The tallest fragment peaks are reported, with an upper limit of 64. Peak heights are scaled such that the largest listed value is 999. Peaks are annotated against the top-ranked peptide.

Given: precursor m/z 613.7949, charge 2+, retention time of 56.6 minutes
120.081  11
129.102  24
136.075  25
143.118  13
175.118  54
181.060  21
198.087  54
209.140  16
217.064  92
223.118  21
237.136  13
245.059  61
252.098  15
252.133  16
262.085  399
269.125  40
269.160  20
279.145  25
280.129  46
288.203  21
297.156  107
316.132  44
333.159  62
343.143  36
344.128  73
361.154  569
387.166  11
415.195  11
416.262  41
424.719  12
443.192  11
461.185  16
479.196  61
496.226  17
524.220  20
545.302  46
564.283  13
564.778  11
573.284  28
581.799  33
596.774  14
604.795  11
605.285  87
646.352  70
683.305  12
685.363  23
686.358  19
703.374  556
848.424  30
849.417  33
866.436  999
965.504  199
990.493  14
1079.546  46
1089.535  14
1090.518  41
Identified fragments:
175.118 y1
288.203 y2
416.262 y3
545.302 y4
646.352 y5
703.374 y6
866.436 y7
965.504 y8
1079.546 y9
262.085 b2
361.154 b3
524.220 b4
685.363 y6-H2O
848.424 y7-H2O
849.417 y7-NH3
424.719 y7-H2O^2
198.087 b2-CH4SO
245.059 b2-NH3
297.156 b3-CH4SO
343.143 b3-H2O
344.128 b3-NH3
333.159 a3
496.226 a4
581.799 precursor-CH4SO^2
604.795 precursor-H2O^2
605.285 precursor-NH3^2
136.075 Y immonium
Best hit: M(+15.99)NVYGTEQIR
Conf.: firm
Precursor error: -0.7 ppm
Explained intensity: 84%
Residues the ladder does not order: none

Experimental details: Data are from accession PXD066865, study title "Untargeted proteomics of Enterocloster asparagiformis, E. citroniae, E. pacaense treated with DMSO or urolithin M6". Experimental condition: material: cell lysate; treatment: vehicle (DMSO); time: 4 h. Digest: trypsin. Instrument for these spectra: Orbitrap Fusion.